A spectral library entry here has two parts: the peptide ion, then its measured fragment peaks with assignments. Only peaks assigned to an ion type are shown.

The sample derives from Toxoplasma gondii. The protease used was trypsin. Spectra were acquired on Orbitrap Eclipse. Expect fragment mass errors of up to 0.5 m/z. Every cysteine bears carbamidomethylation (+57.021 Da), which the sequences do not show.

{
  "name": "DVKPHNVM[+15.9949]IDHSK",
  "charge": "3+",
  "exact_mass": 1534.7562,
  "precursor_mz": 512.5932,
  "peak_mz": [110.11,129.14,147.14,187.13,216.13,234.20,289.27,346.45,371.27,469.50,480.42,548.98,577.38,597.52,599.39,661.61,746.47,845.50],
  "y": [22,100,24,65,15,19,11,39,27,14,12,25,14,57,12,34,12,10],
  "annotation": ["H immonium","y1-H2O","y1","a2","y2-H2O","y2","b5++","b6++","y3","b8++","y8++","y9++","b5","y10++","y5","y11++","y6","y7"]
}
Estimated confidence: near certain

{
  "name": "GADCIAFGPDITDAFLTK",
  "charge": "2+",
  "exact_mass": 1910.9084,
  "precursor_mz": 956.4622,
  "peak_mz": [120.09,129.10,244.17,248.16,361.31,376.18,404.21,489.31,508.31,517.34,579.40,580.31,588.33,694.50,735.46,736.46,795.55,908.60,1120.73,1121.69,1177.76,1324.81,1395.81,1396.82],
  "y": [24,13,23,21,14,19,31,24,26,17,35,15,17,14,44,14,28,19,54,42,100,56,80,43],
  "annotation": ["F immonium","b2","b3","y2","y3","a4","b4","a5","y4","b5","y5","y5 iso1","b6","y6","b7","b7 iso1","y7","y8","y10","y10 iso1","y11","y12","y13","y13 iso1"]
}
Estimated confidence: near certain

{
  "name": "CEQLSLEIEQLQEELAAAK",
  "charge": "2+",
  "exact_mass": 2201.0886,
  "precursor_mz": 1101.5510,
  "peak_mz": [290.07,360.33,418.16,473.28,531.32,600.24,713.34,731.46,842.46,859.53,860.49,955.65,972.60,973.55,1083.61,1229.73,1342.83,1343.90,1471.92,1472.84,1671.96,1672.98],
  "y": [37,31,100,25,37,22,29,29,33,26,29,26,27,33,26,54,49,25,52,26,43,26],
  "annotation": ["b2","y4","b3","y5","b4","b5-H2O","b6-H2O","b6 or y7","b7-H2O","y8","b7","b8-H2O or y9-NH3","y9","b8","y10-NH3","y11","y12","y12 iso1","y13","y13 iso1","y15","y15 iso1"]
}
Estimated confidence: near certain

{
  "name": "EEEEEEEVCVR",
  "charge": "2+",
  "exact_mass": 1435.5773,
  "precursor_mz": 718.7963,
  "peak_mz": [102.06,175.08,231.13,241.10,259.14,370.22,388.15,434.28,499.20,533.28,534.38,654.36,662.43,663.29,791.45,792.55,920.54,921.58,1049.52,1178.60,1179.63],
  "y": [35,72,29,100,44,54,43,56,14,55,17,16,59,25,81,23,84,23,45,48,25],
  "annotation": ["a1","y1","a2","b2-H2O","b2","b3-H2O","b3","y3","b4-H2O","y4","y4 iso1","y10++","y5","y5 iso1","y6","y6 iso1","y7","y7 iso1","y8","y9","y9 iso1"]
}
Estimated confidence: near certain